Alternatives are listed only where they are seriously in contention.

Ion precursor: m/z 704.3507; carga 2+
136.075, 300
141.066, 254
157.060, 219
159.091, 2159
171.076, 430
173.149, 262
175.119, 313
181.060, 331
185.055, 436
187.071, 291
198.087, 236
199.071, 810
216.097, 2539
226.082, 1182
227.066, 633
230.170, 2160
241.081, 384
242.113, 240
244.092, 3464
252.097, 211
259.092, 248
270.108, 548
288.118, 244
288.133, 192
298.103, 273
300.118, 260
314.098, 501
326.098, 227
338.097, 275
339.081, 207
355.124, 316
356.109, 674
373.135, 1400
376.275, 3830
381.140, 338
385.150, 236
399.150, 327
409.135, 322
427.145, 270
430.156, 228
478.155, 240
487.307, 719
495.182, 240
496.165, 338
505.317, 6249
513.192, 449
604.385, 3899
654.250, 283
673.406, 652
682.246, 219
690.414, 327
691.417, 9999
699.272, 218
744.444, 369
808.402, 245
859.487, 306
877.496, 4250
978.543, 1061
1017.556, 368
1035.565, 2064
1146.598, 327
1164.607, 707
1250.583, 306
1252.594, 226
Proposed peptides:
1) NEEGTWSVEK[TMT6plex], near certain
Modified residues: a TMT 6/10/11-plex tag on K10 | Calculated monoisotopic mass: 1406.6881 Da | Precursor mass error: -0.9 ppm | Share of listed intensity explained: 84% | Bond coverage: 8 of 9 | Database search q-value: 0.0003 | Species: Mus musculus | Observed mass: 1406.687 Da
Assignments:
y1: 376.275
y2: 505.317
y3: 604.385
y4: 691.417
y5: 877.496
y6: 978.543
y7: 1035.565
y8: 1164.607
b2: 244.092
b3: 373.135
b4: 430.156
y2-H2O: 487.307
y4-H2O: 673.406
y5-H2O: 859.487
y7-H2O: 1017.556
y8-H2O: 1146.598
b2-H2O: 226.082
b2-NH3: 227.066
b3-H2O: 355.124
b3-NH3: 356.109
b5-H2O: 513.192
b6-H2O: 699.272
a2: 216.097
internal EG: 187.071
internal EE-H2O: 241.081
internal EE: 259.092
internal EGT-H2O: 270.108
internal EGT: 288.118
internal TW: 288.133
immonium W: 159.091
cleaved tag: 230.170

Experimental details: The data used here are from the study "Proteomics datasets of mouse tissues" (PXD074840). Sample: Mus musculus. Conditions of this sample: strain: C57BL/6N; sex: male and female mixed in TMT set. The protein sample was treated with trypsin for digestion. Mass spectrometer: Orbitrap Exploris 240. Fragmentation method: HCD.